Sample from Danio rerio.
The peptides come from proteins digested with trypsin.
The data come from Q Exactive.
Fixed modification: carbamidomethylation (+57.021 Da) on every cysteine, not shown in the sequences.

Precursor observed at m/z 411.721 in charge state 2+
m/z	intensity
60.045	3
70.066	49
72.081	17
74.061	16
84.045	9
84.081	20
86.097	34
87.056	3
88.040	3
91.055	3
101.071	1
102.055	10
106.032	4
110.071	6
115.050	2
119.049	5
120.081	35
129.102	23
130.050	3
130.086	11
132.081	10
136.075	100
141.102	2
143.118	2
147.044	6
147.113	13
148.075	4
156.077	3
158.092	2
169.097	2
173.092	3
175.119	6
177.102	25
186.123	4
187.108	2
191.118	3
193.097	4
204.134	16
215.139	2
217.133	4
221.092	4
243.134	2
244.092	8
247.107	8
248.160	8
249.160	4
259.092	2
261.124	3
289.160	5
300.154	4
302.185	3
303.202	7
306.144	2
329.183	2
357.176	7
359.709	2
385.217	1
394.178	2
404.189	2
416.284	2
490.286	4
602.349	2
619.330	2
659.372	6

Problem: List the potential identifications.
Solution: YGGELVGK [99%]

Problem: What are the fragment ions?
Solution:
ion	m/z
immonium V	72.081
immonium E-H2O	84.045
immonium K-NH3	84.081
immonium L/I	86.097
immonium E	102.055
y1-H2O+	129.102
y1-NH3+	130.086
immonium Y	136.075
y1+	147.113
y2-H2O+	186.123
y2-NH3+	187.108
a2+	193.097
y2+	204.134
b2+	221.092
internal GGE	244.092
internal GEL	300.154
y3+	303.202
internal GGEL	357.176
y4+	416.284
y6+	602.349
y7+	659.372

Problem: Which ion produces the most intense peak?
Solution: The peak at m/z 136.075 is the ion immonium Y, which here means the immonium ion of tyrosine.

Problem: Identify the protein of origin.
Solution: Solute carrier family 4 member 4a isoform X1 (slc4a4a, A0AC58JKC2), residues 747 to 754.

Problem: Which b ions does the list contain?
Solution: b2.

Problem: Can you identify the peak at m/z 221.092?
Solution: m/z 221.092 is b2+: the first 2 residues (YG), charge 1+.